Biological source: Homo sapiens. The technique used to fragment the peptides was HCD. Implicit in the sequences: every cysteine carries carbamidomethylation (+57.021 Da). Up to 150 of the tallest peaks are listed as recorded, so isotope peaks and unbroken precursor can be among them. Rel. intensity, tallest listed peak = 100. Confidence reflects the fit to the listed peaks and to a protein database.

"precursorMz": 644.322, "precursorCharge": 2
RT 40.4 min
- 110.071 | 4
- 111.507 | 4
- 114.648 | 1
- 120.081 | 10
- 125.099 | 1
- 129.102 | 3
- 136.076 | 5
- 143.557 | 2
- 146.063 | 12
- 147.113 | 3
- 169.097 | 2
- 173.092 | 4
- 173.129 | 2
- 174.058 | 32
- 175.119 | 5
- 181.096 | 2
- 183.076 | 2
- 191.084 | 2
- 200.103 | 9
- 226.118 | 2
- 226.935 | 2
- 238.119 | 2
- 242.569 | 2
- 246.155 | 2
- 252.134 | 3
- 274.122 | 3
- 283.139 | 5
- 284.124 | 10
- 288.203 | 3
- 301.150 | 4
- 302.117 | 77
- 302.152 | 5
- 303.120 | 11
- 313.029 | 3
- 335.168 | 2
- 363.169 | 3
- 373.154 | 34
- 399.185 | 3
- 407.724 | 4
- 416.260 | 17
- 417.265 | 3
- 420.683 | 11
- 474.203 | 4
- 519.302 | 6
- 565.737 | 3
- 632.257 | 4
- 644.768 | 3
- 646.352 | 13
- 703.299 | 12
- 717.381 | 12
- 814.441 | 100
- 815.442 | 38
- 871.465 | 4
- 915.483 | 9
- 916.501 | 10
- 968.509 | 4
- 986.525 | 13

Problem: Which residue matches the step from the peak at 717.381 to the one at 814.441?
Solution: The observed gap, 97.060, agrees with the residue mass of proline (P), 97.053.

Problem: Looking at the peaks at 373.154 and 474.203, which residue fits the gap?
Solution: Between the peaks lies a gap of 101.049, matching threonine (T), for which the residue mass is 101.048.

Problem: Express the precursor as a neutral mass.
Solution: First m/z − 1.00728, then × 2: 1286.629 Da.

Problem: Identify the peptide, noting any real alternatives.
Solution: [+42.0106]-MQATPATEGLAR
Reliability: 0.99

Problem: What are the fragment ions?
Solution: 146.063 is a1, 169.097 is int(PA), 173.092 is int(AT), 174.058 is b1, 175.119 is y1, 200.103 is int(QA), 246.155 is y2, 274.122 is a2, 283.139 is int(QAT-H2O), 301.150 is int(QAT), 302.117 is b2, 303.120 is b2 13C, 373.154 is b3, 399.185 is int(PATE), 407.724 is y8++, 416.260 is y4, 417.265 is y4 13C, 474.203 is b4, 646.352 is y6, 717.381 is y7, 814.441 is y8, 815.442 is y8 13C, 915.483 is y9, 968.509 is y10-H2O, 986.525 is y10

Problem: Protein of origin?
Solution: Zinc finger protein 219 (ZNF219, Q9P2Y4), residues 143 to 154.

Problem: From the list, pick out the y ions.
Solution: y1, y2, y4, y6, y7, y8, y9 and y10.